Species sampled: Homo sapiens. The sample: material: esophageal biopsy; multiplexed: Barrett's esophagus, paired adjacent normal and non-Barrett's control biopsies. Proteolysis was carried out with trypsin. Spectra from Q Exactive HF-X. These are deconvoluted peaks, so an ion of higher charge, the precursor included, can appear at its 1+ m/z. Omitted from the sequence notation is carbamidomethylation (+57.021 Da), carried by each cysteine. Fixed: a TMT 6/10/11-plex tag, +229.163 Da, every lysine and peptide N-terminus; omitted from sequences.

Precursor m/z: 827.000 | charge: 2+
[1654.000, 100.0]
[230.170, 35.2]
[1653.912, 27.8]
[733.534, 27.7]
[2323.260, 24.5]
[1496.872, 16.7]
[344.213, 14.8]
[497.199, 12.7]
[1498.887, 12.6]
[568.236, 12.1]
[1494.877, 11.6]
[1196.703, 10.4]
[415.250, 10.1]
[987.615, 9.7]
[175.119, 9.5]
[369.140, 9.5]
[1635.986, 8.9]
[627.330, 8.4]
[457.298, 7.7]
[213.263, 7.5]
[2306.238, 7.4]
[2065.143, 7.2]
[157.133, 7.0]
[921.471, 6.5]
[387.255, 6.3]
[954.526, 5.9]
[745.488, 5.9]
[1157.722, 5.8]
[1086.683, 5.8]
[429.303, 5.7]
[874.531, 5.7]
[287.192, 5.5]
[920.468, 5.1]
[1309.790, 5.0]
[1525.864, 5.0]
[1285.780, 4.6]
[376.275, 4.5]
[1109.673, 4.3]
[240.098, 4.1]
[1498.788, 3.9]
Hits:
- NISFNDKK - confident, 99%
Molecular formula: C66[13C]12H128N15[15N]3O20; Cleavages seen: 5 of 7; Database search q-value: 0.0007; Residues whose order the peaks leave open: F4-D6
Peak identities: 230.170 (intact tag); 344.213 (b1+); 376.275 (y1+); 429.303 (a2+); 457.298 (b2+); 733.534 (y2+); 920.468 (b6+); 1109.673 (y5+); 1196.703 (y6+); 1309.790 (y7+)